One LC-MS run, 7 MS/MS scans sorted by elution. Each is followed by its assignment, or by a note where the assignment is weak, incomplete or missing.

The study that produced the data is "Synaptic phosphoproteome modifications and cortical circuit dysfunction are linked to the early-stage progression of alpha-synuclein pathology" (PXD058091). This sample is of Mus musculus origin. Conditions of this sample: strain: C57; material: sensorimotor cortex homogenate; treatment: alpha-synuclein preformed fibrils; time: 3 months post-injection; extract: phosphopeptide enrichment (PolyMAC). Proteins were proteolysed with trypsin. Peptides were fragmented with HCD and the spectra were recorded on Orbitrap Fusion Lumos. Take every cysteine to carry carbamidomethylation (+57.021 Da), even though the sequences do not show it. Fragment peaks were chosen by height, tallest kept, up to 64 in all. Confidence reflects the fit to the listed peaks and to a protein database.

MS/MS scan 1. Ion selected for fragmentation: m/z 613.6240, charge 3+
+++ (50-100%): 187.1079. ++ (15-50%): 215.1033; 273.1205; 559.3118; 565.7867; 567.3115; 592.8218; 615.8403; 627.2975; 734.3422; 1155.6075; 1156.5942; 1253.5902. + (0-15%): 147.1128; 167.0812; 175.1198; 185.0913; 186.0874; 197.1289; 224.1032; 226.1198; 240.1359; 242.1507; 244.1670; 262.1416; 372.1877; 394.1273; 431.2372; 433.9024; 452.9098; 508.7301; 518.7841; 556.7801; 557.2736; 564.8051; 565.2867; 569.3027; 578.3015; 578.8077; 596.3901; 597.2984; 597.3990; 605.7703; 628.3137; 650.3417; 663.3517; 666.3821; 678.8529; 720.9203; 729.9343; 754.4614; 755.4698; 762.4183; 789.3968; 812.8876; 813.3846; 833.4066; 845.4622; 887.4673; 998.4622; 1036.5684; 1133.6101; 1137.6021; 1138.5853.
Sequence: DVSGQVPSAGKSS(ph)PTVDK [70%] or DVSGQVPSAGKS(ph)SPTVDK [15%]
These differ only in where the modification sits.
Measured neutral mass: 1837.850 Da
Fragment annotation (top candidate): 147.11 = y1, 262.14 = y2, 559.31 = y5, 998.46 = y9, 1253.59 = y12, 627.30 = y12^2, 812.89 = y16^2, 215.10 = b2, 1155.61 = y12-H3PO4, 578.30 = y12-H3PO4^2, 187.11 = a2, 273.12 = int(SGQ), 372.19 = int(VSGQ), 813.38 = y16^2+i

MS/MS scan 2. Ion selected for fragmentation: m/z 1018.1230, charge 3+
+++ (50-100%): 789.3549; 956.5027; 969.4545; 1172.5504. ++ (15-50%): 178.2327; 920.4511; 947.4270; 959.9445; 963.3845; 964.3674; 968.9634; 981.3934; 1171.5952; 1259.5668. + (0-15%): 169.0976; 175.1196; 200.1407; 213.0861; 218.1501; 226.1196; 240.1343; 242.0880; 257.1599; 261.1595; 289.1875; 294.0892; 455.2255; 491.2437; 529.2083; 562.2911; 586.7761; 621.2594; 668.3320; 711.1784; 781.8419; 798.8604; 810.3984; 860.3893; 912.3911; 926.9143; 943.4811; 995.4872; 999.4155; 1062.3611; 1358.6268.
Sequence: KQS(ph)EPNSMDKNAGQVVSPQSAPACAENK [55%] or KQSEPNS(ph)MDKNAGQVVSPQSAPACAENK [30%]
These differ only in where the modification sits.
Measured neutral mass: 3051.347 Da
Fragment annotation (top candidate): 261.16 = y2, 621.26 = y5, 789.35 = y7, 860.39 = y8, 947.43 = y9, 1172.55 = y11, 586.78 = y11^2, 1259.57 = y12, 1358.63 = y13, 257.16 = b2, 240.13 = b2-NH3, 455.23 = b4-H3PO4, 964.37 = b8-H2O, 999.42 = b9-H3PO4, 798.86 = b15-H3PO4^2, 529.21 = int(PACAE)

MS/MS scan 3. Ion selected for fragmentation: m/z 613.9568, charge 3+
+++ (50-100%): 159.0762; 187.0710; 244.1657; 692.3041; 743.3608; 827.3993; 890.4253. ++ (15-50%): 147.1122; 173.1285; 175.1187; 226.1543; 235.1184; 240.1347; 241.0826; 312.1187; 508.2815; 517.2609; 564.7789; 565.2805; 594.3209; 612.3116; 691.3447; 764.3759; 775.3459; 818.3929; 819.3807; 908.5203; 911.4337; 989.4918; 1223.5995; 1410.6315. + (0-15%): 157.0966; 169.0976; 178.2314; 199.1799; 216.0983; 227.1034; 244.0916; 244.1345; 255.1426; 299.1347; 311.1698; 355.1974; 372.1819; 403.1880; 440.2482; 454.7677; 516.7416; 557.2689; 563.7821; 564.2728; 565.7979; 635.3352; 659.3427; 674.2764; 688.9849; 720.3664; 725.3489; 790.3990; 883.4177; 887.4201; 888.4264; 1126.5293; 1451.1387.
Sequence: GEGGTTNPHVFPEGSEPK [99%]
Formula: C79H118N22O29
Calculated monoisotopic mass: 1838.8435 Da
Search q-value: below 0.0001
Measured neutral mass: 1838.849 Da
Fragment annotation: 147.11 = y1, 244.17 = y2, 517.26 = y5, 743.36 = y7, 372.18 = y7^2, 890.43 = y8, 989.49 = y9, 563.78 = y10^2, 1223.60 = y11, 612.31 = y11^2, 827.40 = y16^2, 187.07 = b2, 244.09 = b3, 226.15 = y2-H2O, 355.20 = y3-H2O, 725.35 = y7-H2O, 818.39 = y16-H2O^2, 883.42 = y17-NH3^2, 159.08 = a2, 216.10 = a3, 227.10 = int(PE), 235.12 = int(PH)

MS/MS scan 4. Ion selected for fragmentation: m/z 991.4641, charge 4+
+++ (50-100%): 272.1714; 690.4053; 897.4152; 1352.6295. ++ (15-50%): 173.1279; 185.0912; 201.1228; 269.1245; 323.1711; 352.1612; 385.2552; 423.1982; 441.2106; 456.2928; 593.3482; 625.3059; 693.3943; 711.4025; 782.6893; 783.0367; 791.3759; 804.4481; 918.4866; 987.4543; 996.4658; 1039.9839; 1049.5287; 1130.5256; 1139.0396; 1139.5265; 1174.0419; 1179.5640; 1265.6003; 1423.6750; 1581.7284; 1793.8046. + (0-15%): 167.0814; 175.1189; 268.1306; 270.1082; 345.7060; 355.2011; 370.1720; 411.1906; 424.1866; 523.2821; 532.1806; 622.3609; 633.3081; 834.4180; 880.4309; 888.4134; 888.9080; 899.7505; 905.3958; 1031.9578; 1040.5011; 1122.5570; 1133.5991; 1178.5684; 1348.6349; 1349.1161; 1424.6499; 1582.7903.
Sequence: TVVGPSVAPGNTAPS(ph)PSSPTSPTPDGTASSEMNNPHAIPR [40%] or TVVGPSVAPGNTAPSPSS(ph)PTSPTPDGTASSEMNNPHAIPR [35%] or TVVGPSVAPGNT(ph)APSPSSPTSPTPDGTASSEMNNPHAIPR [15%] or TVVGPSVAPGNTAPSPS(ph)SPTSPTPDGTASSEMNNPHAIPR [10%]
These differ only in where the modification sits.
Measured neutral mass: 3961.827 Da
Fragment annotation (top candidate): 175.12 = y1, 272.17 = y2, 385.26 = y3, 456.29 = y4, 593.35 = y5, 690.41 = y6, 345.71 = y6^2, 804.45 = y7, 918.49 = y8, 1049.53 = y9, 1178.57 = y10, 1265.60 = y11, 633.31 = y11^2, 1352.63 = y12, 1423.68 = y13, 1581.73 = y15, 791.38 = y15^2, 1793.80 = y17, 897.42 = y17^2, 996.47 = y19^2, 1039.98 = y20^2, 1139.04 = y22^2, 201.12 = b2, 711.40 = b8, 888.41 = y17-H2O^2, 888.91 = y17-NH3^2, 987.45 = y19-H2O^2, 1130.53 = y22-NH3^2, 1174.04 = y23-NH3^2, 523.28 = b6-H2O, 622.36 = b7-H2O, 693.39 = b8-H2O, 1133.60 = b13-H2O, 173.13 = a2, 167.08 = int(PS-H2O), 185.09 = int(PS), 269.12 = int(PGN), 270.11 = int(PDG), 370.17 = int(PGNT), 441.21 = int(PGNTA), 1179.56 = y10+i

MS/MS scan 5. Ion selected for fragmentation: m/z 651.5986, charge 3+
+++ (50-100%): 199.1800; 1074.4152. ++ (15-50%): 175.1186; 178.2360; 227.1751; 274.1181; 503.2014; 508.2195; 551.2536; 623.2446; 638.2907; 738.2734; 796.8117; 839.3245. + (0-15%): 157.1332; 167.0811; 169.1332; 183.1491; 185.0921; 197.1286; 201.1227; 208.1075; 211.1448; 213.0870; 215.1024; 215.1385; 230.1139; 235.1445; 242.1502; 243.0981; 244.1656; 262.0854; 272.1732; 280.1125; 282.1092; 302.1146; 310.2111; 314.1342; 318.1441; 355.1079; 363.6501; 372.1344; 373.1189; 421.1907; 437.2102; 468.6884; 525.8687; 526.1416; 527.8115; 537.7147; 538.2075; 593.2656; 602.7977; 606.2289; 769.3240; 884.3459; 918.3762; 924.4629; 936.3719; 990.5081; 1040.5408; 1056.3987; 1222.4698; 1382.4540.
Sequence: LLQTCFSS(ph)PTDDSMDR [95%]
Formula: C76H122N21O33PS2
Calculated monoisotopic mass: 1951.7693 Da
Measured neutral mass: 1951.774 Da
Fragment annotation: 175.12 = y1, 421.19 = y3, 508.22 = y4, 623.24 = y5, 738.27 = y6, 839.32 = y7, 936.37 = y8, 468.69 = y8^2, 227.18 = b2, 503.20 = y9-H3PO4^2, 199.18 = a2, 314.13 = int(PTD)

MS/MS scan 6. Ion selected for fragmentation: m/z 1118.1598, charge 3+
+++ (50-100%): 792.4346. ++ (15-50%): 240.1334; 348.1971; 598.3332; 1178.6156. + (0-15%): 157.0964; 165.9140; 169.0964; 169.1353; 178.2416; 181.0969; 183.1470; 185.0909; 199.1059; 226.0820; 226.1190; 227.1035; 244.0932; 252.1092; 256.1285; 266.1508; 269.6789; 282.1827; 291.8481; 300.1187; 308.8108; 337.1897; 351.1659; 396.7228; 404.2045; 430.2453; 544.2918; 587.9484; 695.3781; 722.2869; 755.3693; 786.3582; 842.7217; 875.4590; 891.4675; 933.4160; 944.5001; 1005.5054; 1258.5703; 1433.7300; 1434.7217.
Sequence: unknown
Measured neutral mass: 3351.458 Da

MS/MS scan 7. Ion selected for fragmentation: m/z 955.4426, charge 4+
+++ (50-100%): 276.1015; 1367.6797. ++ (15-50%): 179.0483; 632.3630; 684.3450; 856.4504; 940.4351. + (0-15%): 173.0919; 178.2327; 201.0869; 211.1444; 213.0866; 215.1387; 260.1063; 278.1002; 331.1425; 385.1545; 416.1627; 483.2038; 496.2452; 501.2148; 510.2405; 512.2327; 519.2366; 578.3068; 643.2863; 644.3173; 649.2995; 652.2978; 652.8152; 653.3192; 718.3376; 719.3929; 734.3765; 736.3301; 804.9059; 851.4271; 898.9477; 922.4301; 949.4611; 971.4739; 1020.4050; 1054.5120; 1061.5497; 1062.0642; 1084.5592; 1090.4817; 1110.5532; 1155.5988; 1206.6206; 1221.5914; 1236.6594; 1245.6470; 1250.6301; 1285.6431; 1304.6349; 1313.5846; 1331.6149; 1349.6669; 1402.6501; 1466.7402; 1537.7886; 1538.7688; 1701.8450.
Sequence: ELCSGPARS(ph)PPVAMETASTGMAAVPDALDHSPSSTLK [70%] or ELCS(ph)GPARSPPVAMETASTGMAAVPDALDHSPSSTLK [20%]
These differ only in where the modification sits.
Measured neutral mass: 3817.741 Da
Fragment annotation (top candidate): 632.36 = y6, 719.39 = y7, 856.45 = y8, 971.47 = y9, 1084.56 = y10, 1155.60 = y11, 578.31 = y11^2, 1367.68 = y13, 684.35 = y13^2, 1466.74 = y14, 1537.79 = y15, 804.91 = y16^2, 898.95 = y18^2, 949.46 = y19^2, 1349.67 = y13-H2O, 385.15 = b3-H2O, 940.44 = b9-H3PO4, 1020.41 = b9-H2O, 519.24 = b10-H3PO4^2, 1313.58 = b12-H2O, 1304.63 = b13-H3PO4, 652.82 = b13-H3PO4^2, 718.34 = b14-H3PO4^2, 215.14 = a2, 173.09 = int(TA), 213.09 = int(PD), 260.11 = int(GMA), 331.14 = int(GMAA), 512.23 = int(PDALD), 653.32 = b13-H3PO4^2+i